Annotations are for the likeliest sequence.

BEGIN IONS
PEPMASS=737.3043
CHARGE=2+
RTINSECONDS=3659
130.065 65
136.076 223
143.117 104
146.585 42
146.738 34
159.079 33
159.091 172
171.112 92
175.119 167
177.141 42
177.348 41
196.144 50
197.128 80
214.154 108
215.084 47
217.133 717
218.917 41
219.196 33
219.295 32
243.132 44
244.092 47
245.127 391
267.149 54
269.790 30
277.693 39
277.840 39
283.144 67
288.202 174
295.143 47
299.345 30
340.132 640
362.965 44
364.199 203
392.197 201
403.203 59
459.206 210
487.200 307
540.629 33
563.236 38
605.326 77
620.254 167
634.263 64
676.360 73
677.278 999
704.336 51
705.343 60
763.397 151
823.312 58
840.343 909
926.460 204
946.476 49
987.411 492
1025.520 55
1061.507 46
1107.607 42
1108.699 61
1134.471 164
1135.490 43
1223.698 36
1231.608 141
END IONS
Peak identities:
175.12: y1 +R
403.20: y4 +GGN
563.24: y5 +C(cam)
620.25: y6 +G
677.28: y7 +G
840.34: y8 +Y
987.41: y9 +F
1134.47: y10 +F
340.13: b3 +C(pyrocam)VP
487.20: b4 +F
634.26: b5 +F
823.31: y8-NH3
215.08: a2
459.21: a4
197.13: int(VP)
217.13: int(PF-CO)
245.13: int(PF)
267.15: int(FF-CO)
295.14: int(FF)
392.20: int(PFF)
136.08: imm. Y
Potential peptides:
1) C(pyrocam)VPFFYGGC(cam)GGNR | likely

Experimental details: The origin of the sample is Mus musculus. The study tests how loss of POGLUT2/3-mediated O-glucosylation affects fibrillins and other extracellular matrix proteins in mice. Primary fibroblasts from Poglut2/3 double knockout and wild-type mice were cultured, and conditioned medium and deposited extracellular matrix were analysed by glycoproteomics and label-free proteomics. Protease: trypsin. For these measurements the instrument was Q Exactive and fragmentation was done by HCD.